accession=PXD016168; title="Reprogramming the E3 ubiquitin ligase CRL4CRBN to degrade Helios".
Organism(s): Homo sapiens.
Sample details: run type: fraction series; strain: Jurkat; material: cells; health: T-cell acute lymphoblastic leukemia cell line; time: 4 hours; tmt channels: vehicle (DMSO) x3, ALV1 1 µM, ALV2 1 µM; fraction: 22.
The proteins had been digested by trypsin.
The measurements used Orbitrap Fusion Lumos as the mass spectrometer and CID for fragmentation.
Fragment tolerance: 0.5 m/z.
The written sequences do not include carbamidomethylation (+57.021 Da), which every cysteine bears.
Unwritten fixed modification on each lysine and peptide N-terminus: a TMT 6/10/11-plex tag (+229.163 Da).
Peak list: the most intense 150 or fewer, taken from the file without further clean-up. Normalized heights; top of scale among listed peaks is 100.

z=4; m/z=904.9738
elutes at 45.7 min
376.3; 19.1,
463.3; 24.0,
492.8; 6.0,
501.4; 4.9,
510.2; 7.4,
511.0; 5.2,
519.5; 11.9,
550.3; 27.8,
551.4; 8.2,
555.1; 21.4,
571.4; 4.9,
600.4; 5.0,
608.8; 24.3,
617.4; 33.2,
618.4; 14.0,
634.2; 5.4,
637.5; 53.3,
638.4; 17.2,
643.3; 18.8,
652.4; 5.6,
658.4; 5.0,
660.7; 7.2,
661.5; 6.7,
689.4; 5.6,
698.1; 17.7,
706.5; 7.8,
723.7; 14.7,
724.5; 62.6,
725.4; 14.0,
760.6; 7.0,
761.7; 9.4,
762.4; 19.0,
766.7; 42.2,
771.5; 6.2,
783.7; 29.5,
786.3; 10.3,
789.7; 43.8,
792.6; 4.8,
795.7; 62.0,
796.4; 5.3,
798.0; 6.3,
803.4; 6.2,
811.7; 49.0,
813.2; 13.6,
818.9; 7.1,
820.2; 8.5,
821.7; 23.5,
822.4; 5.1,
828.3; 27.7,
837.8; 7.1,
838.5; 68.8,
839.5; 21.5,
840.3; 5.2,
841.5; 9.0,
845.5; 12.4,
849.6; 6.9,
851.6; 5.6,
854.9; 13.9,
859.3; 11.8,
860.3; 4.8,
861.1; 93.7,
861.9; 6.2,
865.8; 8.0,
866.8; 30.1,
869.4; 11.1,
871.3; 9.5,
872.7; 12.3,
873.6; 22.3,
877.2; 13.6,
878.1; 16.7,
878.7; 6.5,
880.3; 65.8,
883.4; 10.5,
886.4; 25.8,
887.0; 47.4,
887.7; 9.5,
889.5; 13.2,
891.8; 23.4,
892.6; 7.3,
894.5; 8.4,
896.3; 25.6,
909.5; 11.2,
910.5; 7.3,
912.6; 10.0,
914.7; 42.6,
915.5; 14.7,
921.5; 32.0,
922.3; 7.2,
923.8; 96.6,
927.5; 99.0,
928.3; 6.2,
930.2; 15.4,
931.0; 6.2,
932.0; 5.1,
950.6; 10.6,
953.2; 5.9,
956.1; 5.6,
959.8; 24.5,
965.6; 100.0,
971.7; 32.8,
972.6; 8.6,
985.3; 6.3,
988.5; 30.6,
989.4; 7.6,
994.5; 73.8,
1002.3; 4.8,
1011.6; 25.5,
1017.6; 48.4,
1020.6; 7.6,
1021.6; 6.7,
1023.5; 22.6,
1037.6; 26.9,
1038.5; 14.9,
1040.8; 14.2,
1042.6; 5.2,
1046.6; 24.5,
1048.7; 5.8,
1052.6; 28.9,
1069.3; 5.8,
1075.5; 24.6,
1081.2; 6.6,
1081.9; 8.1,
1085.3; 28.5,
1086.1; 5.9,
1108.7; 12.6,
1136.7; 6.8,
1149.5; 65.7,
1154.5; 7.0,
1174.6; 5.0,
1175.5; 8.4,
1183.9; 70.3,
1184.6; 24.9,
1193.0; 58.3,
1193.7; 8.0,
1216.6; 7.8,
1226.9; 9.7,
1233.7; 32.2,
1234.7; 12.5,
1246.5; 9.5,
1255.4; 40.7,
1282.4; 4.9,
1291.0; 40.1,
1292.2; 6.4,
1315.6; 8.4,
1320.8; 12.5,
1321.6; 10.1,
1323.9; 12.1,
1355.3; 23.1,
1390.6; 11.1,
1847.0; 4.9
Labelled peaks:
376.3	y1 +K
463.3	y2 +S
550.3	y3 +S
637.5	y4 +S
724.5	y5 +S
838.5	y6 +N
909.5	y7 +A
1037.6	y8 +Q
519.5	y8++
1136.7	y9 +V
1233.7	y10 +P
617.4	y10++
1320.8	y11 +S
886.4	y15++
930.2	y16++ +S
1226.9	y21++
1255.4	y22++ +G
1323.9	y23++ +H
571.4	b4
658.4	b5 +S
771.5	b6 +L
872.7	b7 +T
971.7	b8 +V
1108.7	b9 +H
555.1	b9++
698.1	b12++ +GTQ
811.7	b14++ +QV
880.3	b15++ +H
923.8	b16++ +S
1085.3	b19++ +PPE
1149.5	b20++ +Q
766.7	b20+++
1193.0	b21++ +S
795.7	b21+++
1291.0	b23++ +PV
861.1	b23+++
1390.6	b25++ +QA
927.5	b25+++
965.6	b26+++ +N
994.5	b27+++ +S
1052.6	b29+++ +SS
706.5	y5-H2O
871.3	b15-H2O++
914.7	b16-H2O++
1183.9	b21-H2O++
551.4	y3 isotope
638.4	y4 isotope
725.4	y5 isotope
839.5	y6 isotope
910.5	y7 isotope
972.6	b8 isotope
1038.5	y8 isotope
1234.7	y10 isotope
1321.6	y11 isotope
Proposed sequence: GGQVSLTVHGTQQVHSPPEQSPVQANSSSSK
Assignment confidence: 99%
Mods: only the fixed ones
Formula: C147[13C]8H252N44[15N]2O53
Theoretical neutral mass: 3615.8647 Da
Error: +0.4 ppm
Explained intensity: 59%
Bonds covered: 23 of 30
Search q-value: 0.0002
Order not shown by the fragments: G1-V4, T11-Q12, Q13-V14, P17-E19